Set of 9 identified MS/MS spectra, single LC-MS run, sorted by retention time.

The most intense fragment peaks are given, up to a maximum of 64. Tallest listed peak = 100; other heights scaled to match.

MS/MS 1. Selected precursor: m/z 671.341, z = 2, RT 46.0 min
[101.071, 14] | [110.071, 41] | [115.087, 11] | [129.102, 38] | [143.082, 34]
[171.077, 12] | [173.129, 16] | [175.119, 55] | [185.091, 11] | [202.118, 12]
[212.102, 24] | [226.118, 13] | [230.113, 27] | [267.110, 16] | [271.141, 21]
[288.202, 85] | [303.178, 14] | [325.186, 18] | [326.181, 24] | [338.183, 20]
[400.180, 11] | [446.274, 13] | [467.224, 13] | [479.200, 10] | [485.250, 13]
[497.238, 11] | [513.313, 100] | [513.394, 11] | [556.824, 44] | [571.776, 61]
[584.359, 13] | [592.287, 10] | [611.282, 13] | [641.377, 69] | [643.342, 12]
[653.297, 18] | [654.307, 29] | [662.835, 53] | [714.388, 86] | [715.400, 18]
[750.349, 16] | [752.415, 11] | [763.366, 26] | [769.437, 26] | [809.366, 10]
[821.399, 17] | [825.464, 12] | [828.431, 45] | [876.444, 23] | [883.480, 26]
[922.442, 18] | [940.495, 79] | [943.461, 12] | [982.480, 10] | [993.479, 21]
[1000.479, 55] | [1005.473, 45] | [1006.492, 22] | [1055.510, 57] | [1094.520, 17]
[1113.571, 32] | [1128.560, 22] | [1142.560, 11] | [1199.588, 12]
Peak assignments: 175.119 is y1 +R, 303.178 is y2 +Q, 513.313 is y4 +PI, 584.359 is y5 +A, 641.377 is y6 +G, 769.437 is y7 +Q, 883.480 is y8 +N, 940.495 is y9 +G, 1128.560 is y11 +GM, 1199.588 is y12 +A, 143.082 is b2 +AA, 271.141 is b4 +AG, 752.415 is y7-NH3, 115.087 is a2, 662.835 is prec-NH3^2, 226.118 is int. GAP, 101.071 is imm. Q
Peptide call: AAAGMGNQGAPIQR
Confidence: 99%
Probable co-eluting peptide: TVHEIDSDSALR (2+), giving 288.202 is y2, 338.183 is b3, 446.274 is y4, 467.224 is b4, 876.444 is y8

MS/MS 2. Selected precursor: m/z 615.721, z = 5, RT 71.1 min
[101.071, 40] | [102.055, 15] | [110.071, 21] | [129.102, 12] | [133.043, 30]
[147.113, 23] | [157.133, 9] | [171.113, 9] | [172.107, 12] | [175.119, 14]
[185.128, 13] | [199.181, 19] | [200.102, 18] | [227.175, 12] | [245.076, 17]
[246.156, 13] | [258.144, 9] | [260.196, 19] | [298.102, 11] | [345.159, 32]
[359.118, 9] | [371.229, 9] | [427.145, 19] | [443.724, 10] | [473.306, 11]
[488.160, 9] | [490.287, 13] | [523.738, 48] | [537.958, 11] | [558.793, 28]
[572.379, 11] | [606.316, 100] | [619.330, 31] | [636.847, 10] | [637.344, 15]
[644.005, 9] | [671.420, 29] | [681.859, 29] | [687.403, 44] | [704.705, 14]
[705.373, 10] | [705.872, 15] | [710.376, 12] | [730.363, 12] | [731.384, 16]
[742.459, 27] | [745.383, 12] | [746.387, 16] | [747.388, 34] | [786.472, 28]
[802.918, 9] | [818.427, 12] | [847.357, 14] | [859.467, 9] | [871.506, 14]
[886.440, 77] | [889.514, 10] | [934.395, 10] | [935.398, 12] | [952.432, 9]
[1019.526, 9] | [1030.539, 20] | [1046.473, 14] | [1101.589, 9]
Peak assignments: 147.113 is y1 +K, 260.196 is y2 +L, 490.287 is y4 +TE, 619.330 is y5 +E, 747.388 is y6 +Q, 818.427 is y7 +A, 227.175 is b2 +II, 681.859 is b13^2, 710.376 is b21^3, 129.102 is y1-H2O, 371.229 is y3-H2O, 730.363 is y6-NH3, 199.181 is a2, 101.071 is imm. Q, 102.055 is imm. E, 110.071 is imm. H
Peptide call: IIAANHRGEISAEVTSAHALSQAQETELK
Confidence: 90%

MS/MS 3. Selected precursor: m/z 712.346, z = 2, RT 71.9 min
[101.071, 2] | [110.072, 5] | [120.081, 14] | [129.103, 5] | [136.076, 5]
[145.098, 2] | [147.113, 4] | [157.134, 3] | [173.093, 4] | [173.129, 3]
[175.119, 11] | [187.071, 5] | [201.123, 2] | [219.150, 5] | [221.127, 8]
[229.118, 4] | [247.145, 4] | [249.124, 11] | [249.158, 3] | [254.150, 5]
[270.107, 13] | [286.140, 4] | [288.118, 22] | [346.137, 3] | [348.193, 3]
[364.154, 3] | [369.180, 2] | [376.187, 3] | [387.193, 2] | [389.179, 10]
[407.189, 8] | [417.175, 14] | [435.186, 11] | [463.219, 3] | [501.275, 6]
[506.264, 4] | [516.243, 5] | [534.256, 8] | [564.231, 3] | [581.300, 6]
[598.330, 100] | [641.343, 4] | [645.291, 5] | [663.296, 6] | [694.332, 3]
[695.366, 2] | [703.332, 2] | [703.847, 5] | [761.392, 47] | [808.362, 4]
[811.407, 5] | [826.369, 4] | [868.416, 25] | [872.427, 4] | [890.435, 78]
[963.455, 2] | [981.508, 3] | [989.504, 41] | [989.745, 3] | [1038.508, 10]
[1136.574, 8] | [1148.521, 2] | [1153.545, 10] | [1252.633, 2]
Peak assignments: 175.119 is y1 +R, 501.275 is y4 +PQT, 598.330 is y5 +P, 761.392 is y6 +Y, 890.435 is y7 +E, 989.504 is y8 +V, 1136.574 is y9 +F, 187.071 is b2 +AD, 288.118 is b3 +T, 435.186 is b4 +F, 534.256 is b5 +V, 663.296 is b6 +E, 826.369 is b7 +Y, 1148.521 is b10 +PPQ, 387.193 is y3-NH3, 581.300 is y5-NH3, 872.427 is y7-H2O, 270.107 is b3-H2O, 417.175 is b4-H2O, 516.243 is b5-H2O, 645.291 is b6-H2O, 407.189 is a4, 506.264 is a5, 703.332 is prec-H2O^2, 201.123 is int. VE-CO, 219.150 is int. FV-CO, 221.127 is int. TF-CO, 229.118 is int. VE, 247.145 is int. FV, 249.124 is int. TF, 348.193 is int. TFV, 376.187 is int. FVE, 463.219 is int. DTFV, 101.071 is imm. Q, 120.081 is imm. F, 136.076 is imm. Y
Peptide call: ADTFVEYPPQTR
Confidence: 99%

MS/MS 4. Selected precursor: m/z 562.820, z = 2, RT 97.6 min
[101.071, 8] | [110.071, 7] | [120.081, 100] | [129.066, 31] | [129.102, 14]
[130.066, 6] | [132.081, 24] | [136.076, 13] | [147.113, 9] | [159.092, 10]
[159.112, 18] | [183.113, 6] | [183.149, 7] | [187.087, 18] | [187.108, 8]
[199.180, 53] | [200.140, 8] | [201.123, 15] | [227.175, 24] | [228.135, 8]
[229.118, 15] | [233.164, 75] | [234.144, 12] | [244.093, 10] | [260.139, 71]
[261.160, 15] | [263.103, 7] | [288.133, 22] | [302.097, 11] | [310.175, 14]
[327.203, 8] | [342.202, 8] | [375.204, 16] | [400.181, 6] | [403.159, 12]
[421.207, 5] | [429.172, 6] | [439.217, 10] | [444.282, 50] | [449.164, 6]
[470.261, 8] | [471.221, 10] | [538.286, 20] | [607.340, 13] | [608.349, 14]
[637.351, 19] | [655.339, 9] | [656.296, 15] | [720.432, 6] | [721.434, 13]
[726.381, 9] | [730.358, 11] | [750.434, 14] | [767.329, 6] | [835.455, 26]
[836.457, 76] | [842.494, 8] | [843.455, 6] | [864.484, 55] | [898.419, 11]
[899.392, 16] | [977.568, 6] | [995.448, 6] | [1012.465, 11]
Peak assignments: 147.113 is y1 +K, 310.175 is y2 +Y, 439.217 is y3 +E, 538.286 is y4 +V, 637.351 is y5 +V, 750.434 is y6 +L, 864.484 is y7 +N, 977.568 is y8 +L, 261.160 is b2 +FL, 375.204 is b3 +N, 129.102 is y1-H2O, 421.207 is y3-H2O, 233.164 is a2, 327.203 is int. NLV, 120.081 is imm. F, 136.076 is imm. Y
Peptide call: FLNLVVEYK
Confidence: 99%
Probable co-eluting peptide: TWDLYPLSK (2+), giving 234.144 is y2, 288.133 is b2, 403.159 is b3, 444.282 is y4, 720.432 is y6, 835.455 is y7

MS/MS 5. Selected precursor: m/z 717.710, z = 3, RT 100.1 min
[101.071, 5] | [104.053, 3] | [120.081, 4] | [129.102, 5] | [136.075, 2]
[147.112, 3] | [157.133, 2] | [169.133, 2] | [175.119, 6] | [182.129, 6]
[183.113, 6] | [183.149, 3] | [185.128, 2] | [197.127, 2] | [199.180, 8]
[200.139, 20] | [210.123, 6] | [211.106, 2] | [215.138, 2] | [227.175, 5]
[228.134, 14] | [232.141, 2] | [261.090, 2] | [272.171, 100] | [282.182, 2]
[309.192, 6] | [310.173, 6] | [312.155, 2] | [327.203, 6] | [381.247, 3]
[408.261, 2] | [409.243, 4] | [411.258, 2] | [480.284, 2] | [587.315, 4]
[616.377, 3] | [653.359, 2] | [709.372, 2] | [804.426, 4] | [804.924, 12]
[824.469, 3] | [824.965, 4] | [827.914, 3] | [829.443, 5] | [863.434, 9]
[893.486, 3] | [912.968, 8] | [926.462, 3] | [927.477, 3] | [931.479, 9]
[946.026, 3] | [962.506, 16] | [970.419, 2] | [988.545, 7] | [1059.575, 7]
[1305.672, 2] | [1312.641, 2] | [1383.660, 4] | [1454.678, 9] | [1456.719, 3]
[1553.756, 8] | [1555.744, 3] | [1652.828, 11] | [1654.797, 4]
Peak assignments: 175.119 is y1 +R, 272.171 is y2 +P, 587.315 is y5 +SLD, 829.443 is y7 +LE, 827.914 is y14^2, 863.434 is y15^2 +A, 912.968 is y16^2 +V, 962.506 is y17^2 +V, 228.134 is b2 +QV, 327.203 is b3 +V, 210.123 is b2-H2O, 211.106 is b2-NH3, 309.192 is b3-H2O, 310.173 is b3-NH3, 408.261 is b4-H2O, 409.243 is b4-NH3, 480.284 is b5-NH3, 893.486 is b9-NH3, 1305.672 is b12-NH3, 931.479 is b17-H2O^2, 101.071 is a1, 200.139 is a2
Peptide call: QVVVAADRAPWELESLDPR
Confidence: 99%

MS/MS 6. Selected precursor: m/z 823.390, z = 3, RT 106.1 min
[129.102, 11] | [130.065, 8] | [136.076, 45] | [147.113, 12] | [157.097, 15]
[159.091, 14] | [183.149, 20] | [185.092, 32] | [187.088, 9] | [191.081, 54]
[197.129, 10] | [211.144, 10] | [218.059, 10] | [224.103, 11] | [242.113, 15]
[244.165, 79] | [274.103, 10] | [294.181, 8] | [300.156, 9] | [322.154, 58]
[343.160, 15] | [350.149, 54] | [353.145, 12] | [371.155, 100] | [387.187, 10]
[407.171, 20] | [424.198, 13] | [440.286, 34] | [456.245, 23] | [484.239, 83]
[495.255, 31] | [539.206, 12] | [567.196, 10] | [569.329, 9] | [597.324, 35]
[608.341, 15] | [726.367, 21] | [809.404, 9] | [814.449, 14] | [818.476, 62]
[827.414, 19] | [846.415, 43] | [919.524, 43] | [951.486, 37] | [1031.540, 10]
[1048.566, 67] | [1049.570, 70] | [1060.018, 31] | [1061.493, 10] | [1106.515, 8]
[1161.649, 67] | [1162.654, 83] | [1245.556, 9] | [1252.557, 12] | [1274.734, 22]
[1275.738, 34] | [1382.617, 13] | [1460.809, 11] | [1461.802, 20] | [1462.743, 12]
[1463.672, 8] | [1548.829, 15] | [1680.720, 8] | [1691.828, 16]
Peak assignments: 147.113 is y1 +K, 244.165 is y2 +P, 440.286 is y4 +PV, 1245.556 is y11, 1382.617 is y12 +H, 1691.828 is y15 +PVI, 846.415 is y15^2, 951.486 is y17^2 +PI, 1060.018 is y19^2 +GC[+57.0215], 350.149 is b2 +YW, 407.171 is b3 +G, 567.196 is b4 +C[+57.0215], 129.102 is y1-H2O, 322.154 is a2, 539.206 is a4, 294.181 is int. PVP, 136.076 is imm. Y, 159.091 is imm. W
Peptide call: YWGC[+57.0215]PIPVIHC[+57.0215]DDC[+57.0215]GVVPVPK
Confidence: 90%

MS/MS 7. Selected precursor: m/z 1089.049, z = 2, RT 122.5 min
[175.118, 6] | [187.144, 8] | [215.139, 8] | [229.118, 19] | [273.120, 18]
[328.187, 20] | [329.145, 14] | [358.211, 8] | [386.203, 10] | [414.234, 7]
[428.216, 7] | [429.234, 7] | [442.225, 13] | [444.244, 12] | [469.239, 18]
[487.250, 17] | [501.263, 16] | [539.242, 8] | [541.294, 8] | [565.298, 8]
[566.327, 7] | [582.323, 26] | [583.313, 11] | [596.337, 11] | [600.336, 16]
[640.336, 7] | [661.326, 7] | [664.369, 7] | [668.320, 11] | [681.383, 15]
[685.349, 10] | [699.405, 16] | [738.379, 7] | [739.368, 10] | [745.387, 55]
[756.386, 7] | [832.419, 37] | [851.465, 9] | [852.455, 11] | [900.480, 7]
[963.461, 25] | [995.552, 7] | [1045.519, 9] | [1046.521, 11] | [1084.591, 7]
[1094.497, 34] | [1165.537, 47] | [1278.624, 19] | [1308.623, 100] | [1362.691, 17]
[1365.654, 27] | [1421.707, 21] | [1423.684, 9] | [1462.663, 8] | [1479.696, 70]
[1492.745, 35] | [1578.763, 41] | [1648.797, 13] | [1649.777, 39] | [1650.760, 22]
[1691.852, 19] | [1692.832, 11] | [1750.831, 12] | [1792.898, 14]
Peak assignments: 175.118 is y1 +R, 1308.623 is y12, 1421.707 is y13 +L, 1492.745 is y14 +A, 215.139 is b2 +TI, 685.349 is b6, 756.386 is b7 +A, 273.120 is y2-NH3, 668.320 is b6-NH3, 738.379 is b7-H2O, 739.368 is b7-NH3, 851.465 is b8-H2O, 187.144 is a2
Peptide call: TIENNIALPLEIMGYSGADR
Confidence: 90%

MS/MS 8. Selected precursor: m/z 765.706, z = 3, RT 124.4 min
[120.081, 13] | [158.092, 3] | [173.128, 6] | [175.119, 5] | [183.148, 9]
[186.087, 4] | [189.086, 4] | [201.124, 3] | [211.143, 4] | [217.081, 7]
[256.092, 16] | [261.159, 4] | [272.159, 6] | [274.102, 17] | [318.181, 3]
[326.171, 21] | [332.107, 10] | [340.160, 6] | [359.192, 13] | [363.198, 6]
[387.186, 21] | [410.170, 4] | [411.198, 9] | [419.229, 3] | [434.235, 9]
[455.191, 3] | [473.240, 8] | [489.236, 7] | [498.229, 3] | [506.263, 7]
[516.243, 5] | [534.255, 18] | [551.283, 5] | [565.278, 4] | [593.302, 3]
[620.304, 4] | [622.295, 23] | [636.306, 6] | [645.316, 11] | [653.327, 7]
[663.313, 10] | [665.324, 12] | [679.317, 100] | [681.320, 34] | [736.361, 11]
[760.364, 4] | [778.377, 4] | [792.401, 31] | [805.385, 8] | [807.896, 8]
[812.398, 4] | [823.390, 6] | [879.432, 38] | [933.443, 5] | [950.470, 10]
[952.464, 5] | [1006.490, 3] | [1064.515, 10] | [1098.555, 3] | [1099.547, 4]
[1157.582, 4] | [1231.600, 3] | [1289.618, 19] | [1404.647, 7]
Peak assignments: 175.119 is y1 +R, 363.198 is y3 +ST, 434.235 is y4 +A, 565.278 is y5 +M, 622.295 is y6 +G, 679.317 is y7 +G, 340.160 is y7^2, 792.401 is y8 +I, 879.432 is y9 +S, 950.470 is y10 +A, 1064.515 is y11 +N, 1289.618 is y14 +PGA, 645.316 is y14^2, 1404.647 is y15 +D, 807.896 is y17^2 +PI, 217.081 is b2 +DT, 274.102 is b3 +G, 387.186 is b4 +L, 534.255 is b5 +F, 681.320 is b6 +F, 778.377 is b7 +P, 1006.490 is b9 +ID, 1231.600 is b12 +PGA, 158.092 is y1-NH3, 933.443 is y10-NH3, 636.306 is y14-H2O^2, 256.092 is b3-H2O, 516.243 is b5-H2O, 663.313 is b6-H2O, 760.364 is b7-H2O, 189.086 is a2, 359.192 is a4, 506.263 is a5, 653.327 is a6, 173.128 is int. SI-CO, 183.148 is int. PI-CO, 186.087 is int. AN, 201.124 is int. SI, 211.143 is int. PI, 261.159 is int. LF, 272.159 is int. TGL, 318.181 is int. GLF, 326.171 is int. PID, 411.198 is int. PGANA, 419.229 is int. TGLF, 473.240 is int. FPID, 498.229 is int. PGANAS, 551.283 is int. PIDPGA, 120.081 is imm. F
Peptide call: DTGLFFPIDPGANASIGGMASTR
Confidence: 99%

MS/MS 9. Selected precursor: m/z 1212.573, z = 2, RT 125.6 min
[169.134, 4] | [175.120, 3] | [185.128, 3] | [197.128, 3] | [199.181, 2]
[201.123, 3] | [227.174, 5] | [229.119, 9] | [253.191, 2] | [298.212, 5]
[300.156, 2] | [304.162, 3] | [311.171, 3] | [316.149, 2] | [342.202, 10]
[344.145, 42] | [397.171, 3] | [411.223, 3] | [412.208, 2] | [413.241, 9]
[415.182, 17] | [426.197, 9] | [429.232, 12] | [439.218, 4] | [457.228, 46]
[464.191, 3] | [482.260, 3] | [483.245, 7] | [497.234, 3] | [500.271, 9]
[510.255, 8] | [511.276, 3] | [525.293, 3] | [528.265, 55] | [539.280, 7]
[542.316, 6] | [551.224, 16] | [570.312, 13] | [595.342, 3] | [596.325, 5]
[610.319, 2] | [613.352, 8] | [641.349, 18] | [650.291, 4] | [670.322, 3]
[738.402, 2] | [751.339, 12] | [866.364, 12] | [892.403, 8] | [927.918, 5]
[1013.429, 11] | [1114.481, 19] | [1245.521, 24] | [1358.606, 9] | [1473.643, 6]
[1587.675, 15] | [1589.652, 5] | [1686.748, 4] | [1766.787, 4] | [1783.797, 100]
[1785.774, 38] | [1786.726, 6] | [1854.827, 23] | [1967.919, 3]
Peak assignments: 175.120 is y1 +R, 304.162 is y2 +E, 464.191 is y3 +C[+57.0215], 551.224 is y4 +S, 650.291 is y5 +V, 751.339 is y6 +T, 866.364 is y7 +D, 1013.429 is y8 +F, 1114.481 is y9 +T, 1245.521 is y10 +M, 1358.606 is y11 +I, 1473.643 is y12 +D, 1587.675 is y13 +N, 1686.748 is y14 +V, 1783.797 is y15 +P, 892.403 is y15^2, 1854.827 is y16 +A, 927.918 is y16^2, 1967.919 is y17 +L, 229.119 is b2 +ID, 344.145 is b3 +D, 457.228 is b4 +L, 570.312 is b5 +L, 641.349 is b6 +A, 738.402 is b7 +P, 439.218 is b4-H2O, 201.123 is a2, 316.149 is a3, 429.232 is a4, 542.316 is a5, 613.352 is a6, 169.134 is int. PV-CO, 185.128 is int. LA, 197.128 is int. PV, 199.181 is int. LL-CO, 227.174 is int. LL, 298.212 is int. LLA, 311.171 is int. PVN, 342.202 is int. DLL, 413.241 is int. DLLA, 426.197 is int. PVND, 539.280 is int. PVNDI, 670.322 is int. PVNDIM
Peptide call: IDDLLAPVNDIMTFDTVSC[+57.0215]ER
Confidence: 99%

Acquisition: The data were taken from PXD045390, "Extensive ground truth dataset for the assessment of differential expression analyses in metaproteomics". A ground-truth metaproteomics dataset built to benchmark statistical methods for differential protein abundance. Six microbes were grown in biological quadruplicate under one or two conditions (temperature, light, medium, or closely related strains) and their peptides were mixed at defined ratios into three background matrices (mouse feces, sterile corn root, gnotobiotic mouse feces), giving 13 mixes of different complexity in quadruplicate; pure cultures were also measured. Proteins were cut into peptides with trypsin. Instrument used: Orbitrap Exploris 480. Fragmentation used: HCD.